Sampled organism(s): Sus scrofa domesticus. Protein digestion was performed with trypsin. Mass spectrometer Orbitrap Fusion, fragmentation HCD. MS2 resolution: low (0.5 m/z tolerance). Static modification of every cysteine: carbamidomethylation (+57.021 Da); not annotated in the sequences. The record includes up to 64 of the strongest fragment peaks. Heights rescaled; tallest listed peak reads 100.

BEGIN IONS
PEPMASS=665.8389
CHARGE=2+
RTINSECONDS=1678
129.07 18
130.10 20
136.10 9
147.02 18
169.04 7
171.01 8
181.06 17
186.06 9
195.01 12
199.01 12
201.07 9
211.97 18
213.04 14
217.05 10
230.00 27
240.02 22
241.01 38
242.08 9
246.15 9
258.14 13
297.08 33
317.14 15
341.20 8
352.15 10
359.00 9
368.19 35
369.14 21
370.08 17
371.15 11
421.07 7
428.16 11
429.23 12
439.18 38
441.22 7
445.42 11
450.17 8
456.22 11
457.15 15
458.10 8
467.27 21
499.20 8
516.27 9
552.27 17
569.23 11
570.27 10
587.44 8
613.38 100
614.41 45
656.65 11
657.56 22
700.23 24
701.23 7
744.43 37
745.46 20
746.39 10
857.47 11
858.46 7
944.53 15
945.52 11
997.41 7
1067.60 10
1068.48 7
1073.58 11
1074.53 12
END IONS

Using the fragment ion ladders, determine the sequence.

The uncharged mass of the precursor at m/z 665.8389 (2+) is 1329.663 Da.

Beginning at water plus a proton (19.018), read the y ions from the C-terminus:
y1 147.02: +128.00 = K/Q
y2 246.15: +99.13 = V
y3 317.14: +70.99 = A
y4 445.42: +128.28 = K/Q
y5 516.27: +70.85 = A
y6 613.38: +97.11 = P
y7 744.43: +131.05 = M
y8 857.47: +113.04 = L/I
y9 944.53: +87.06 = S
y10 1073.58: +129.05 = E
The last y ion falls 257.09 short of MH+, which corresponds to maybe A + W, or C(+57.02) + P, or E + K/Q, or R + T; order not shown

Start at 1.007 (a proton) and follow the b series from the N-terminus:
b2 258.14: +257.13 = maybe A + W, or C(+57.02) + P, or E + K/Q, or R + T; order not shown
b 587.44: +329.30 = a gap, left open

That gives [257.13]ESLMPA(K/Q)AV(K/Q); these steps do not settle the rest. Read L as L or I.

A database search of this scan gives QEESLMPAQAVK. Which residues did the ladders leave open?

QE weighs 257.101, for the gap of 257.13.
Its calculated mass is 1329.660 Da, and the precursor gives 1329.663.

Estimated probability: 99%
Explained peaks: 147.02 (y1), 246.15 (y2), 317.14 (y3), 445.42 (y4), 516.27 (y5), 613.38 (y6), 744.43 (y7), 857.47 (y8), 429.23 (y8^2), 944.53 (y9), 1073.58 (y10), 258.14 (b2), 587.44 (b5), 129.07 (y1-H2O), 130.10 (y1-NH3), 499.20 (y5-NH3), 240.02 (b2-H2O), 241.01 (b2-NH3), 456.22 (b4-H2O), 457.15 (b4-NH3), 569.23 (b5-H2O), 700.23 (b6-H2O), 997.41 (b9-NH3), 614.41 (y6 M+1), 745.46 (y7 M+1), 945.52 (y9 M+1)